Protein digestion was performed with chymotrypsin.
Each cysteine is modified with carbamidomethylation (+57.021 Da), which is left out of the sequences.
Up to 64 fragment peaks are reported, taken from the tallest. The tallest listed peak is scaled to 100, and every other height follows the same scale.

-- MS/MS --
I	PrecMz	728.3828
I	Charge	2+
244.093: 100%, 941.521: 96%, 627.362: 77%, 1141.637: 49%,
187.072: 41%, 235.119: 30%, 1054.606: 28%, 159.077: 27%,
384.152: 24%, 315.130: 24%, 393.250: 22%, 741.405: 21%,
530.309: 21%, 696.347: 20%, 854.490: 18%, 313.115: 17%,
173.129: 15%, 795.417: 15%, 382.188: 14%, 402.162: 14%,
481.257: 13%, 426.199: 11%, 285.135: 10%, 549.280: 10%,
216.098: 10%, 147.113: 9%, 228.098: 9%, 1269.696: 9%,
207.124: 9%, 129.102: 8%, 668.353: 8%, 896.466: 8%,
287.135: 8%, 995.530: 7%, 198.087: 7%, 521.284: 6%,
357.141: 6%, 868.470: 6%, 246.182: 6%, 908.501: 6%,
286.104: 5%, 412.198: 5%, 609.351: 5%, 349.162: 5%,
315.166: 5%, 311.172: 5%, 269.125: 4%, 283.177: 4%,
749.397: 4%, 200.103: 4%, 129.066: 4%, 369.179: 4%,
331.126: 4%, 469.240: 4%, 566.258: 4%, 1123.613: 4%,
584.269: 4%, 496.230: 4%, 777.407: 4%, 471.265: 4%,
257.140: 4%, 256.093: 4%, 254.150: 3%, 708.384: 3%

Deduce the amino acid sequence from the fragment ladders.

Given a precursor m/z of 728.3828 and a charge of 2+, the neutral mass equals 1454.751 Da.

y series, read from the C-terminus, starting from water plus a proton (19.018):
y1 147.113: +128.095 = K
y2 246.182: +99.069 = V
y3 393.250: +147.068 = F
y4 530.309: +137.059 = H
y5 627.362: +97.053 = P
y6 741.405: +114.043 = N
y7 854.490: +113.085 = L/I
y8 941.521: +87.031 = S
y9 1054.606: +113.085 = L/I
y10 1141.637: +87.031 = S
y(n) 1269.696: +128.059 = tentatively Q, or A + G, order unknown
MH+ exceeds the last y ion by 186.06, corresponding to tentatively W, or A + D, or E + G, order unknown

b ladder as read from the N-terminus, with a proton (1.007) as the base:
b(n) 187.072: +186.065 = tentatively W, or A + D, or E + G, order unknown
b(n) 244.093: +57.021 = G
b(n) 315.130: +71.037 = A
b(n) 402.162: +87.032 = S

So far the sequence reads <gap 186.065>GASLSLNPHFVK, with masses in place of the unread parts. Read L as L or I.

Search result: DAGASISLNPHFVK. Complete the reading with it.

DA weighs 186.064, for the gap of 186.065.
Calculated mass 1454.752 Da; observed 1454.751 Da.

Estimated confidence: 99%
Assigned peaks:
147.113	y1
246.182	y2
393.250	y3
530.309	y4
627.362	y5
741.405	y6
854.490	y7
941.521	y8
471.265	y8++
1054.606	y9
1141.637	y10
1269.696	y12
187.072	b2
244.093	b3
315.130	b4
402.162	b5
129.102	y1-H2O
384.152	b5-H2O
584.269	b7-H2O
159.077	a2
216.098	a3
287.135	a4
129.066	internal AG
200.103	internal AGA
207.124	internal PH-CO
235.119	internal PH
257.140	internal HF-CO
285.135	internal HF
315.166	internal SLN
349.162	internal NPH
382.188	internal PHF
481.257	internal PHFV
496.230	internal NPHF